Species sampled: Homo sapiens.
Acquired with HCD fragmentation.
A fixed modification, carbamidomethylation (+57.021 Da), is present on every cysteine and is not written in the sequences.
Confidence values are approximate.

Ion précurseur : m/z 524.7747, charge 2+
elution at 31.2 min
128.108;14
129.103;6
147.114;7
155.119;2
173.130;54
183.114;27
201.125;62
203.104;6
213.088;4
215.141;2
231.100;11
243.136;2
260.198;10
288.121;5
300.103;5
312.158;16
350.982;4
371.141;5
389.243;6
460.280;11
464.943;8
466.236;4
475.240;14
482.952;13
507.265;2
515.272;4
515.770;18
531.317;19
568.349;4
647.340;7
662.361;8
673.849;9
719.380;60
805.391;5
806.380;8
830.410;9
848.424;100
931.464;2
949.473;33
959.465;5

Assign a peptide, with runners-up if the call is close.
VTEGMAAELK [very high, 99%]

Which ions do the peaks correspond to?
848.424: y8+
201.125: b2+
719.380: y7+
173.130: a2+
949.473: y9+
183.114: b2-H2O+
531.317: y5+
515.770: precursor-H2O++
312.158: b3-H2O+
475.240: y9++
231.100: int TE
460.280: y4+
260.198: y2+
830.410: y8-H2O+
662.361: y6+
147.114: y1+
203.104: int TE-CO
389.243: y3+
129.103: y1-H2O+
288.121: int TEG
466.236: y9-H2O++
213.088: int TE-H2O
243.136: int EL
931.464: y9-H2O+
215.141: int EL-CO

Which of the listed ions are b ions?
b2.